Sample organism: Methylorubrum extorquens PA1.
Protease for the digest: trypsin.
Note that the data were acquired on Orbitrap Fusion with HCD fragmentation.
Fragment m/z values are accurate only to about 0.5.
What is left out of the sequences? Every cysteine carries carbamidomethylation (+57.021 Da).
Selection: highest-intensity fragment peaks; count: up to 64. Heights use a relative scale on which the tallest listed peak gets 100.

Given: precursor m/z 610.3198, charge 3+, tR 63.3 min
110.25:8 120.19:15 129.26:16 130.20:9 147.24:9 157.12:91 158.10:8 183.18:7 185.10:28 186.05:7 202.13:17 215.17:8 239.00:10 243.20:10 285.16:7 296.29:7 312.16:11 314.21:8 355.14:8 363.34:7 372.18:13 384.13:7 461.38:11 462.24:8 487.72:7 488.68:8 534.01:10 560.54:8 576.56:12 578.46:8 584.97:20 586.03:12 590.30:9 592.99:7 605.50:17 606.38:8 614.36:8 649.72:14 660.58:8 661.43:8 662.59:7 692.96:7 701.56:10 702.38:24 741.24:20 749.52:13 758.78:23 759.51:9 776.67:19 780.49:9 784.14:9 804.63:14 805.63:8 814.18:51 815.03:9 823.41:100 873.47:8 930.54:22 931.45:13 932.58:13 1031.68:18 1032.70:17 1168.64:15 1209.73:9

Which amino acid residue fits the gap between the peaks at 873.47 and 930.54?
Gap 57.07: glycine (G), residue mass 57.02.

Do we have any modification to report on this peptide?
No modifications to list.

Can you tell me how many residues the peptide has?
Its length is 18 residues.

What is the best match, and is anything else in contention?
AIELSFHTGPDSIGGSLK [99%]

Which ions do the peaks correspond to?
imm H: 110.25
imm F: 120.19
y1: 147.24
a2: 157.12
b2: 185.10
y2-17: 243.20
b3-18: 296.29
b3: 314.21
y5: 461.38
y12^2+ or b11^2+: 584.97
y14-18^2+: 692.96
y15-18^2+: 749.52
y15^2+: 758.78
y8-17: 759.51
b16-18^2+ or y8: 776.67
b7-18: 780.49
y16-18^2+: 814.18
y16^2+: 823.41
y9: 873.47
y10: 930.54
y10 M+1: 931.45
y11: 1031.68
y12 or b11: 1168.64

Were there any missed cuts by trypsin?
There are none.

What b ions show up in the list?
b2 and b3.